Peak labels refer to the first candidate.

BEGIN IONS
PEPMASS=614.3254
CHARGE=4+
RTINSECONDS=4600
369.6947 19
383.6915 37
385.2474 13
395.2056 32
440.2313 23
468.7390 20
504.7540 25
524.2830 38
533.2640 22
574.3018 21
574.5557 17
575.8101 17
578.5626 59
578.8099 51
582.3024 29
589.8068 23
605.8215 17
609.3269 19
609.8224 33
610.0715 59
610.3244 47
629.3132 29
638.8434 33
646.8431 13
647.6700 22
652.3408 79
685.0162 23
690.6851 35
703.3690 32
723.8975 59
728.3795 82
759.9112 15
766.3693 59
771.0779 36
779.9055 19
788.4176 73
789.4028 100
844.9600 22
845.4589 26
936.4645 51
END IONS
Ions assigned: 524.2830 [y4], 652.3408 [y5], 789.4028 [y6], 395.2056 [y6^2], 936.4645 [y7], 468.7390 [y7^2], 582.3024 [y9^2], 638.8434 [y10^2], 723.8975 [y12^2], 788.4176 [y13^2], 844.9600 [y14^2], 609.3269 [y15^3], 647.6700 [y16^3], 690.6851 [y17^3], 728.3795 [y18^3], 771.0779 [y19^3], 578.5626 [y19^4], 385.2474 [b3], 629.3132 [b5], 766.3693 [b6], 383.6915 [b6^2], 440.2313 [b7^2], 504.7540 [b8^2], 533.2640 [b9^2], 589.8068 [b10^2], 703.3690 [b12^2], 759.9112 [b13^2], 779.9055 [y13-17^2], 609.8224 [parent-18^4], 610.0715 [parent-17^4], 578.8099 [y19^4 M+1], 610.3244 [parent-17^4 M+1], 845.4589 [y14^2 M+1]
Leading candidate: [+42.0106]-TKLEDHLEGIINIFHQYSVR, probability 0.99
Modifications: acetylation on the N-terminus; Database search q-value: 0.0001; Source protein: Protein S100-A12 (S100A12, P79105); Protein positions: 2-21; Organism: Bos taurus; Neutral mass: 2453.272 Da

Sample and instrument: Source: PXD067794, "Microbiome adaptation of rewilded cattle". The biological material was derived from Bos taurus. Recorded for this sample: material: feces; setting: rewilded free-ranging herd, forest and coastal foraging; extract: microbial cell protein, in-gel tryptic digest. The proteins had been digested by trypsin. The measurements were made on timsTOF Pro.